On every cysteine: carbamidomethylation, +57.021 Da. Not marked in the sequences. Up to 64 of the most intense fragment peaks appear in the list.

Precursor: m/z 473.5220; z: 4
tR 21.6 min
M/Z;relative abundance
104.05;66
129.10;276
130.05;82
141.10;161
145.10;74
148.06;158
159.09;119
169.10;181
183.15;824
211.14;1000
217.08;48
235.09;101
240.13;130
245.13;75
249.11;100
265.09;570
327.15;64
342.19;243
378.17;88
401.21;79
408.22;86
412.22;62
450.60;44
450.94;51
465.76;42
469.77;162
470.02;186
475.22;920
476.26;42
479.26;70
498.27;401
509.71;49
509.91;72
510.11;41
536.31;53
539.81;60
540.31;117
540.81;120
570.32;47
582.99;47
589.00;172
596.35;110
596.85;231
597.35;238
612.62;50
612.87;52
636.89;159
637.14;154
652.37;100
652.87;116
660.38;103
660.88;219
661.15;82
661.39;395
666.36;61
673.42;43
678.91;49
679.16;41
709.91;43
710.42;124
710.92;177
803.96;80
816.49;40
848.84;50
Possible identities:
  KGTWVQLKRQPAPPRE: 99%
Molecular formula: C85H139N27O22
Precursor mass error: +0.1 ppm
Matched intensity: 14%
Backbone bonds with an ion: 8 of 15
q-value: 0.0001
Stretches of unproven order: K1-W4, K8-Q10, P11-A12, P14-R15
Peak identities:
y1 148.06
y3 401.21
y4 498.27
y6 666.36
y9++ 539.81
y10++ 596.35
y11++ 660.38
y12++ 709.91
y1-H2O 130.05
b2-NH3 169.10
imm(W) 159.09

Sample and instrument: Sample origin: Homo sapiens. Recorded for this sample: material: cell lysate affinity pull-down; extract: anti-HA pull-down. Digestion enzyme: Glu-C. Spectra from Orbitrap Fusion Lumos, fragmentation method HCD.